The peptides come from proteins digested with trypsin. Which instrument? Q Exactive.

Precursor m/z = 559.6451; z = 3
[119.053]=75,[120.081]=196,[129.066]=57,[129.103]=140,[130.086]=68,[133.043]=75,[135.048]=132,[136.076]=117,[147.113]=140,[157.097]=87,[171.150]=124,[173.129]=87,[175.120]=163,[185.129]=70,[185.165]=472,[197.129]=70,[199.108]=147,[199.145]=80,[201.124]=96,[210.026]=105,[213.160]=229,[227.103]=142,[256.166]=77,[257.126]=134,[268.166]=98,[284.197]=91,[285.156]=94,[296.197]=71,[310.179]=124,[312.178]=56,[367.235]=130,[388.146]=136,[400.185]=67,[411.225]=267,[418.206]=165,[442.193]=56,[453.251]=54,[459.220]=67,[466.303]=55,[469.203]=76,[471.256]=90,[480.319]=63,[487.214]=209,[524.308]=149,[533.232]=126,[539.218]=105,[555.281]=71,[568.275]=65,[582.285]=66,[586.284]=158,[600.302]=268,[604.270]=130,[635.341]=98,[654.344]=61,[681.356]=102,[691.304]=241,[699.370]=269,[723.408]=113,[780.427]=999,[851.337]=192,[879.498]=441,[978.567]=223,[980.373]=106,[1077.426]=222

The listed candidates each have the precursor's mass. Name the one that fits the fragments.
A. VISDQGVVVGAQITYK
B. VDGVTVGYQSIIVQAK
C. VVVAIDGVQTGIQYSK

Answer: A (VISDQGVVVGAQITYK). Count of matched b and y ions: 11 for A, 1 for B and 3 for C.

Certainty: very strong
Marked peaks: y7+ (780.427), a2+ (185.165), y8+ (879.498), b7+ (699.370), b6+ (600.302), y3+ (411.225), b2+ (213.160), y9+ (978.567), y4+ (524.308), y1-H2O+ (129.103), y1+ (147.113), internal SDQG (388.146), internal GAQ (257.126), internal VV-CO (171.150), y2+ (310.179), imm Y (136.076), y6+ (723.408), b7-H2O+ (681.356), y5-NH3+ (635.341), internal IS (201.124), internal QGV (285.156), internal GV (157.097), internal IS-CO (173.129), internal VV (199.145), internal GVV (256.166), y1-NH3+ (130.086), internal DQGV (400.185), b6-H2O+ (582.285), internal GA (129.066)